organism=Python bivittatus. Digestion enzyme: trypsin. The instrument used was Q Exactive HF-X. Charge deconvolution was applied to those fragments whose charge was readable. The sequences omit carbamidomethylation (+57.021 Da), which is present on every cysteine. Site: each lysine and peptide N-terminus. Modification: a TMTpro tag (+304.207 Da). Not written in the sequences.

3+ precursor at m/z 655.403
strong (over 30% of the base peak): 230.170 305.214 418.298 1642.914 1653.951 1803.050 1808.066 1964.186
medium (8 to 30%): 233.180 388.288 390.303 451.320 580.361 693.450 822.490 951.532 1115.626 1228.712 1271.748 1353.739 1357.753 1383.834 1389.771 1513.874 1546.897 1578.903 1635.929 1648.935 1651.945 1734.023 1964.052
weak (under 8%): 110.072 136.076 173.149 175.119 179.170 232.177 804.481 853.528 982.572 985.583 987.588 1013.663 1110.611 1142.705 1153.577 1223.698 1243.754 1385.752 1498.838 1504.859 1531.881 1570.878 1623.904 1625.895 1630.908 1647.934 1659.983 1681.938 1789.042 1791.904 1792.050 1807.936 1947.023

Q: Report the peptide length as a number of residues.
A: It has 8 residues.

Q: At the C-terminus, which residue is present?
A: Lysine (K).

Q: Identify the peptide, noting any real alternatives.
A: LYKEELEK - high, 99%

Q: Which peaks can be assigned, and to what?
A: 451.32 y1; 580.36 y2; 693.45 y3; 822.49 y4; 951.53 y5; 1383.83 y6; 1546.90 y7; 418.30 b1; 1013.66 b3; 1142.71 b4; 1271.75 b5; 1513.87 b7; 804.48 y4-H2O; 390.30 a1; 1243.75 a5; 1964.19 precursor; 136.08 immonium Y; 305.21 intact tag

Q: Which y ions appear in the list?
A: y1, y2, y3, y4, y5, y6 and y7.